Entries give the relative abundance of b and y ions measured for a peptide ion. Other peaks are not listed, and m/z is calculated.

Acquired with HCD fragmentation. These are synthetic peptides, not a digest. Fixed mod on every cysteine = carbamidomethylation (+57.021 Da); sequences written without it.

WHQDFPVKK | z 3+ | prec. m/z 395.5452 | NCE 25
147.113 10 y1
226.606 1 b3^2
236.168 48 y4^2
275.208 22 y2
284.119 9 b4^2
309.702 39 y5^2
324.146 29 b2
357.653 3 b5^2
367.216 1 y6^2
374.276 21 y3
406.180 1 b6^2
431.245 5 y7^2
452.204 5 b3
471.329 100 y4
499.775 35 y8^2
519.761 1 b8^2
567.231 58 b4
618.397 3 y5
714.299 12 b5
733.424 2 y6
811.352 1 b6
861.483 1 y7
910.421 1 b7

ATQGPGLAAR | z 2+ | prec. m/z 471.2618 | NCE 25
173.092 22 b2
175.119 4 y1
246.156 7 y2
292.679 10 y6^2
301.151 6 b3
317.193 23 y3
321.190 2 y7^2
358.172 21 b4
385.219 56 y8^2
430.277 4 y4
435.743 18 y9^2
455.225 1 b5
487.299 4 y5
512.246 1 b6
584.352 55 y6
625.330 2 b7
641.373 100 y7
696.367 1 b8
767.405 1 b9
769.432 29 y8
870.479 1 y9

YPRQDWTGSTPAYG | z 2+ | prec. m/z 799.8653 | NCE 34
239.103 100 y2
261.123 4 b2
310.140 14 y3
407.193 88 y4
417.224 13 b3
474.222 15 b7^2
502.733 6 b8^2
508.240 8 y5
545.283 4 b4
660.310 73 b5
846.389 21 b6
947.437 16 b7
1004.458 27 b8
1091.490 26 b9
1192.538 72 b10
1360.628 39 b12

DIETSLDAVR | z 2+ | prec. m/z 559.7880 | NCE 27
175.119 13 y1
229.118 89 b2
274.187 7 y2
287.171 1 y5^2
330.687 3 y6^2
345.224 19 y3
358.161 26 b3
381.211 1 y7^2
445.733 3 y8^2
459.209 8 b4
460.251 40 y4
502.275 1 y9^2
546.241 2 b5
573.336 26 y5
659.325 1 b6
660.367 49 y6
761.415 82 y7
774.352 1 b7
845.389 1 b8
890.458 100 y8

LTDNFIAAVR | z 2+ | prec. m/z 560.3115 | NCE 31
175.119 19 y1
215.139 32 b2
265.176 1 y5^2
274.187 8 y2
330.166 5 b3
338.711 1 y6^2
345.224 20 y3
395.732 1 y7^2
416.262 88 y4
444.209 6 b4
453.246 1 y8^2
503.769 2 y9^2
529.346 98 y5
591.277 11 b5
676.414 40 y6
704.361 1 b6
790.457 42 y7
905.484 100 y8
1006.532 35 y9

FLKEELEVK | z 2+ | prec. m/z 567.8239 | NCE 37
147.113 77 y1
246.181 83 y2
261.160 16 b2
375.224 12 y3
389.255 3 b3
437.748 36 y7^2
488.308 22 y4
494.290 16 y8^2
518.297 12 b4
617.350 34 y5
647.340 10 b5
746.393 89 y6
760.424 10 b6
874.488 100 y7
889.467 10 b7
987.572 13 y8

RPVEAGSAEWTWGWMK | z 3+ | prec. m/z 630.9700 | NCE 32
147.113 18 y1
254.161 3 b2
277.158 3 b5^2
278.153 31 y2
305.669 2 b6^2
349.185 5 b7^2
353.230 5 b3
354.170 2 y5^2
384.704 2 b8^2
404.694 3 y6^2
449.225 3 b9^2
464.233 14 y3
482.272 16 b4
497.734 2 y7^2
521.254 53 y4
542.265 6 b10^2
553.309 9 b5
592.788 3 b11^2
610.331 24 b6
697.363 38 b7
705.319 2 y12^2
707.333 58 y5
768.400 52 b8
807.378 1 b14^2
808.381 64 y6
819.375 1 y14^2
897.442 100 b9
994.460 36 y7
1083.522 9 b10
1123.503 10 y8
1184.569 6 b11
1194.540 2 y9
1427.670 3 b13

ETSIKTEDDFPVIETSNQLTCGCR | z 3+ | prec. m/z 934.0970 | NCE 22
175.119 33 y1
392.171 50 y3
552.202 57 y4
598.761 16 y10^2
632.291 46 b11^2
653.249 100 y5
663.282 15 y11^2
681.825 35 b12^2
719.824 15 y12^2
738.367 37 b13^2
766.333 52 y6
802.888 34 b14^2
817.885 51 y14^2
853.412 26 b15^2
894.392 25 y7
1008.435 46 y8
1017.979 31 b18^2
1095.467 41 y9
1166.521 45 b10
1196.515 47 y10
1325.557 31 y11
1362.642 28 b12
1475.726 21 b13